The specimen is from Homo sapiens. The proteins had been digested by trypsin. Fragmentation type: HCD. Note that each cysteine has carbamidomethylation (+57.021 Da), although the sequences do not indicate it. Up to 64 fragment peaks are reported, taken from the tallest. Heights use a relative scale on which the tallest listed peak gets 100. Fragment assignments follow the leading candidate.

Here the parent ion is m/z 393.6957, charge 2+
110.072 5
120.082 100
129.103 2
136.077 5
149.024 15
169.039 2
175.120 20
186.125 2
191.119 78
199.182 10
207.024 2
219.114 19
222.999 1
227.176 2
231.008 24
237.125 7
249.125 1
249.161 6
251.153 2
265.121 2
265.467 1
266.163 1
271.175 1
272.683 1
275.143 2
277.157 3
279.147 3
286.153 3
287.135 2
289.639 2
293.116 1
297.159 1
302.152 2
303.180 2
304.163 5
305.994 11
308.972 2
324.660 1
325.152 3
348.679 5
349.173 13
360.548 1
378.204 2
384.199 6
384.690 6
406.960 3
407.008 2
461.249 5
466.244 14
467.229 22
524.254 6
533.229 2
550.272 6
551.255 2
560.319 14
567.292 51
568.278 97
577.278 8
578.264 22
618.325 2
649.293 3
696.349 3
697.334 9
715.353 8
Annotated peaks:
ion	m/z
y1	175.120
y2	304.163
y3	467.229
y4	568.278
y5	715.353
b2	219.114
y2-H2O	286.153
y2-NH3	287.135
y4-H2O	550.272
y4-NH3	551.255
y5-H2O	697.334
y5-H2O++	349.173
b3-H2O	302.152
a2	191.119
precursor-H2O++	384.690
int. TY-CO	237.125
int. FT	249.125
int. TY	265.121
int. YQ(deam)	293.116
imm(F)	120.082
imm(Y)	136.077
Call: AFTYQ(deam)R
Conf.: 0.99
Modified residues: deamidation on Q5; Chemical formula: C36H51N9O11; Mass error: +7.7 ppm; Matched intensity: 61%; Bond coverage: 5 of 5; Species: Homo sapiens